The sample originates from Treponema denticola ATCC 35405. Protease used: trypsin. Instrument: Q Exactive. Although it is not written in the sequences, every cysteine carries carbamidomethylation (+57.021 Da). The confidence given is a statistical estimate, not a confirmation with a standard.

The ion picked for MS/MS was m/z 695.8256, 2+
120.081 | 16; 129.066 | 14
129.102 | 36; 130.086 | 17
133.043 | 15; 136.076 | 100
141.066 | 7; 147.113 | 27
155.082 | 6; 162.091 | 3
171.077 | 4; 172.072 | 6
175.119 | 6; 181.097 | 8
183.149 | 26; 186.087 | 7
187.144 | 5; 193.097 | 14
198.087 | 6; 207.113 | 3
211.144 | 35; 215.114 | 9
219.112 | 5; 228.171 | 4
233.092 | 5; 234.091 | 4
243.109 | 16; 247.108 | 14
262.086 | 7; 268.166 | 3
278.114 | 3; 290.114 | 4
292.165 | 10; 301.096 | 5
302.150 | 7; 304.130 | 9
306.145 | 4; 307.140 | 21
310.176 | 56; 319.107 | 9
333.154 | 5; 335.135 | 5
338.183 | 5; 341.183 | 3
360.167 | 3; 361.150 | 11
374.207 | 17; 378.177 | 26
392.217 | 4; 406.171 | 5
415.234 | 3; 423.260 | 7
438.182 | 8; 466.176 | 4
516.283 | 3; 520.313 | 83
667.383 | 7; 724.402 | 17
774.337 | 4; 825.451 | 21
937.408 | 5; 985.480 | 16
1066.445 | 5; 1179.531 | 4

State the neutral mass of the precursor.
1389.637 Da, found by subtracting 1.00728 from the m/z and multiplying the difference by 2.

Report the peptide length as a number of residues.
It has 13 residues.

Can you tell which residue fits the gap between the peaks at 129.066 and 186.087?
Between the peaks lies a gap of 57.021, matching glycine (G), for which the residue mass is 57.021.

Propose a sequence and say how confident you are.
  AGGGYCTGFPLYK: 99%

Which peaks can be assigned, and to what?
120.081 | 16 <imm. F>; 129.066 | 14 <b2>
129.102 | 36 <y1-18>; 130.086 | 17 <y1-17>
133.043 | 15 <imm. C(cam)>; 136.076 | 100 <imm. Y>
141.066 | 7 <?>; 147.113 | 27 <y1>
155.082 | 6 <?>; 162.091 | 3 <?>
171.077 | 4 <?>; 172.072 | 6 <internal-GGG>
175.119 | 6 <?>; 181.097 | 8 <?>
183.149 | 26 <internal-PL-28>; 186.087 | 7 <b3>
187.144 | 5 <?>; 193.097 | 14 <?>
198.087 | 6 <?>; 207.113 | 3 <?>
211.144 | 35 <internal-PL>; 215.114 | 9 <a4>
219.112 | 5 <?>; 228.171 | 4 <?>
233.092 | 5 <?>; 234.091 | 4 <internal-CT-28>
243.109 | 16 <b4>; 247.108 | 14 <?>
262.086 | 7 <internal-CT>; 268.166 | 3 <?>
278.114 | 3 <internal-GGY>; 290.114 | 4 <?>
292.165 | 10 <y2-18>; 301.096 | 5 <internal-CTG-18>
302.150 | 7 <internal-GFP>; 304.130 | 9 <?>
306.145 | 4 <internal-TGF>; 307.140 | 21 <?>
310.176 | 56 <y2>; 319.107 | 9 <internal-CTG>
333.154 | 5 <?>; 335.135 | 5 <internal-GGGY>
338.183 | 5 <?>; 341.183 | 3 <?>
360.167 | 3 <?>; 361.150 | 11 <?>
374.207 | 17 <internal-PLY>; 378.177 | 26 <a5>
392.217 | 4 <?>; 406.171 | 5 <b5>
415.234 | 3 <internal-GFPL>; 423.260 | 7 <y3>
438.182 | 8 <?>; 466.176 | 4 <internal-CTGF>
516.283 | 3 <?>; 520.313 | 83 <y4>
667.383 | 7 <y5>; 724.402 | 17 <y6>
774.337 | 4 <?>; 825.451 | 21 <y7>
937.408 | 5 <?>; 985.480 | 16 <y8>
1066.445 | 5 <?>; 1179.531 | 4 <?>

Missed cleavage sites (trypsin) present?
None were missed.

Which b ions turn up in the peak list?
b2, b3, b4 and b5.

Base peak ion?
m/z 136.076 is identified as imm. Y, representing the immonium ion of tyrosine.

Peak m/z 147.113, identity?
m/z 147.113 is due to y1, that is, the last residue (K), charge 1+.